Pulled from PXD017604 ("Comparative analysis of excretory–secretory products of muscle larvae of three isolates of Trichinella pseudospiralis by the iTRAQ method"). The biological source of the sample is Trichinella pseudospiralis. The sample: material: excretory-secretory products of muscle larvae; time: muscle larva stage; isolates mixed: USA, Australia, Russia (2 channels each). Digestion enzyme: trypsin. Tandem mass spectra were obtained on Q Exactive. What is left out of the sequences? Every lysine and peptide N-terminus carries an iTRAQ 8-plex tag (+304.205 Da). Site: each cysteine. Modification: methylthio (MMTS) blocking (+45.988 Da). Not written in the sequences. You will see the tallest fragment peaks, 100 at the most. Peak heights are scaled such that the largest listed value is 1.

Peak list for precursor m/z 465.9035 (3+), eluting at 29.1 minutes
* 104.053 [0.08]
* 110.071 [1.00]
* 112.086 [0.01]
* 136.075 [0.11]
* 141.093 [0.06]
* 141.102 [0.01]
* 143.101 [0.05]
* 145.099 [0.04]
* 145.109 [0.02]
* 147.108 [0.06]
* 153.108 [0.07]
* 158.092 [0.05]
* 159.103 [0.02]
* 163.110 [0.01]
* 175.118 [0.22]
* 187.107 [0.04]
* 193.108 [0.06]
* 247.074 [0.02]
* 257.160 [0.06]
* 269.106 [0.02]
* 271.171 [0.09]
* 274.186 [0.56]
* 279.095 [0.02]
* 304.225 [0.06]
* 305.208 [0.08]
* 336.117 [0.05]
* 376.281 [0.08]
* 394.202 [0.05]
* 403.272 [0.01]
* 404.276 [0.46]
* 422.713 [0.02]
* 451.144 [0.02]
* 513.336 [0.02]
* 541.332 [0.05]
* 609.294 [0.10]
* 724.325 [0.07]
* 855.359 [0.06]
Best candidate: VHMN[Deamidated]GYDVR
Conf.: firm
PTMs: deamidation on N4
Explained intensity: 86%
Bond coverage: 7 of 8
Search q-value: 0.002
From protein: Cytohesin-3 (Cyth3, A0A0V1FR09)
Location: 126-134
Measured neutral mass: 1394.689 Da
Residues whose order the peaks leave open: Y6-D7
Peak annotations: immonium H 110.07 | y2 274.19 | b1 404.28 | y1 175.12 | immonium Y 136.08 | y5 609.29 | b2²⁺ 271.17 | immonium M 104.05 | tag ion 305.21 | a1 376.28 | y6 724.33 | y2-NH3 257.16 | y7 855.36 | b2 541.33 | int. N[Deamidated]GY 336.12 | b4²⁺ 394.20 | y1-NH3 158.09 | a2 513.34 | b5²⁺ 422.71 | int. MN[Deamidated] 247.07 | int. N[Deamidated]GYD 451.14 | int. HM 269.11 | int. YD 279.10 | immonium R-NH3 112.09